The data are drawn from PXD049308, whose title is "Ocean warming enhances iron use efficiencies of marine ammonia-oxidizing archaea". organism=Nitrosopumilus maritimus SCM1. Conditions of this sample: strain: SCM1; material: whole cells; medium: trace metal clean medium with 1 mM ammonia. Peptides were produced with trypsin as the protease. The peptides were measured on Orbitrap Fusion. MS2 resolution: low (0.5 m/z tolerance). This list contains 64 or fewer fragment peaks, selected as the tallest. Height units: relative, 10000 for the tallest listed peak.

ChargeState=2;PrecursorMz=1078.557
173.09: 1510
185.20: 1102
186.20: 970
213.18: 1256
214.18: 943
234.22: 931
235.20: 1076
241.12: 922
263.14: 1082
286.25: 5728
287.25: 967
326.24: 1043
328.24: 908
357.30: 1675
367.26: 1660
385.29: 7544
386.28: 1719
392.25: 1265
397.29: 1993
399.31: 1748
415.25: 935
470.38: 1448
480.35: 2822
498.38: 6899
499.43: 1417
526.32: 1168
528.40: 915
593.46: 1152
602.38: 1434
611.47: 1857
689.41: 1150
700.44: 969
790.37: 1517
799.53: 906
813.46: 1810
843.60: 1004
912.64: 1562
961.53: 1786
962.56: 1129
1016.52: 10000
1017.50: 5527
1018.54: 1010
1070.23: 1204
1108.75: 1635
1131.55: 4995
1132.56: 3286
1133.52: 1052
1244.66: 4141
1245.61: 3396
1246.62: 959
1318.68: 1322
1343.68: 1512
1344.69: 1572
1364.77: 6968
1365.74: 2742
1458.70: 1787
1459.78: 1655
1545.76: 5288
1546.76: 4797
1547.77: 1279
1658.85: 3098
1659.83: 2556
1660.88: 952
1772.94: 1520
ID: TAIVIISDVIDPETYEYSK
Posterior probability: 99%
PTMs: none
Formula: C98H154N20O34
Matched intensity: 70%
Taxon: Nitrosopumilus maritimus
Precursor neutral mass: 2155.099 Da
Stretches of unproven order: T1-A2, P12-E13, S18-K19
What each peak is:
m/z 1016.52: y(8)
m/z 385.29: b(4)
m/z 498.38: b(5)
m/z 286.25: b(3)
m/z 1017.50: y(8) isotope
m/z 1545.76: y(13)
m/z 1131.55: y(9)
m/z 1546.76: y(13) isotope
m/z 1244.66: y(10)
m/z 1245.61: y(10) isotope
m/z 1132.56: y(9) isotope
m/z 1658.85: y(14)
m/z 480.35: b(5)-H2O
m/z 1659.83: y(14) isotope
m/z 397.29: y(3)
m/z 611.47: b(6)
m/z 813.46: b(8)
m/z 1458.70: y(12)
m/z 386.28: b(4) isotope
m/z 357.30: a(4)
m/z 367.26: b(4)-H2O
m/z 1459.78: y(12) isotope
m/z 1344.69: y(11) isotope
m/z 912.64: b(9)
m/z 790.37: y(6)
m/z 1343.68: y(11)
m/z 173.09: b(2)
m/z 470.38: a(5)
m/z 499.43: b(5) isotope
m/z 526.32: y(4)
m/z 593.46: b(6)-H2O
m/z 689.41: y(5)
m/z 234.22: y(2)